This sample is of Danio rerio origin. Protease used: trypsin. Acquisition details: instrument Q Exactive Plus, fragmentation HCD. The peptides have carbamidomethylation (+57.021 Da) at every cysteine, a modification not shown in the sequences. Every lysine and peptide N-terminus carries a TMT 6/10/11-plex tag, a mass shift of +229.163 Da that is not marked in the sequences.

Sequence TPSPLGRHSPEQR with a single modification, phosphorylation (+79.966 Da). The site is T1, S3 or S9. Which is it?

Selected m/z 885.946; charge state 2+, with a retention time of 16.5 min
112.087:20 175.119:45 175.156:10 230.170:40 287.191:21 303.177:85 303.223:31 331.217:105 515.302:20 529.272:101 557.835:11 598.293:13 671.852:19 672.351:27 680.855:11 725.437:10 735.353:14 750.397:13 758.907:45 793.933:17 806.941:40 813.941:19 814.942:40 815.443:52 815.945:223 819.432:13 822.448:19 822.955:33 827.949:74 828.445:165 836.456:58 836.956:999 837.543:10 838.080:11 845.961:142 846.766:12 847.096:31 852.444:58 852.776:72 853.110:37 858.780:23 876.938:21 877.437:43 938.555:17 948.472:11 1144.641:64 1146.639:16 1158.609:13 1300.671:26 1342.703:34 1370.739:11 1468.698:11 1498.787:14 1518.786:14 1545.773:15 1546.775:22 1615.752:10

What is seen for b3 at 515.302, b5 at 725.437 and b7 at 938.555 fits S9 and does not fit S3. The site that agrees with b1 at 331.217, b3 at 515.302 and b7 at 938.555 is S9 and not T1. The peptide is TPSPLGRHS[+79.9663]PEQR; the site is S9.

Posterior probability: 99%
Annotated peaks:
imm. R-NH3 112.09
y1 175.12
intact tag 230.17
y2 303.18
a1 303.22
b1 331.22
b3 515.30
y4 529.27
y5-H3PO4 598.29
y12-H3PO4^2 671.85
y12-H3PO4^2+i 672.35
b5 725.44
y6-H3PO4 735.35
prec-H3PO4^2 836.96
prec-H2O^2 876.94
prec-NH3^2 877.44
b7 938.56
y8-H3PO4 948.47
b9-H3PO4 1144.64
y10-H3PO4 1158.61
y12-H3PO4 1342.70
b11-H3PO4 1370.74
b12-H3PO4 1498.79